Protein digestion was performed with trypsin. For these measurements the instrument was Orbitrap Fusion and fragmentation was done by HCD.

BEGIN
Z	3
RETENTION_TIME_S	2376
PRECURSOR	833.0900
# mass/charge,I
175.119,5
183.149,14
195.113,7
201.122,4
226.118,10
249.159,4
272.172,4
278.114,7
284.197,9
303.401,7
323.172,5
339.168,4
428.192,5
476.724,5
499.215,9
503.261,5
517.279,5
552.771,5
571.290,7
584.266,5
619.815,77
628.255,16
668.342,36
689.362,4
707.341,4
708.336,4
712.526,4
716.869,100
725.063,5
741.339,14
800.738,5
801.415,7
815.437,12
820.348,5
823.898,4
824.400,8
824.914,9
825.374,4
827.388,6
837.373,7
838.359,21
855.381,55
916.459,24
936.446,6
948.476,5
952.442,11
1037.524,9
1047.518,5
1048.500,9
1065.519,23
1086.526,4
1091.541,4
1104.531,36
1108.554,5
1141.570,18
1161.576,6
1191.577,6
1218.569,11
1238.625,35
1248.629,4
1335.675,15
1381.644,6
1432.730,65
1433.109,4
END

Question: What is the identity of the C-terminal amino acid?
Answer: Arginine, written R.

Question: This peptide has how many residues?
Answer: It has 22 residues.

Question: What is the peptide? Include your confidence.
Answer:
#1 PQSGEELNPIPPPPQPYQQQPR (confidence 0.99)

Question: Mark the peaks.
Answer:
mz,ion
175.119,y1
195.113,int(PP)
226.118,b2
272.172,y2
323.172,int(PPQ)
499.215,b5
517.279,int(PPPPQ)
571.290,y9(2+)
619.815,y10(2+)
628.255,b6
668.342,y11(2+)
716.869,y12(2+)
741.339,b7
800.738,y21(3+)
827.388,a8
837.373,b8-H2O
838.359,b8-NH3
855.381,b8
916.459,y7
952.442,b9
1037.524,a10
1048.500,b10-NH3
1065.519,b10
1141.570,y9
1238.625,y10
1335.675,y11
1432.730,y12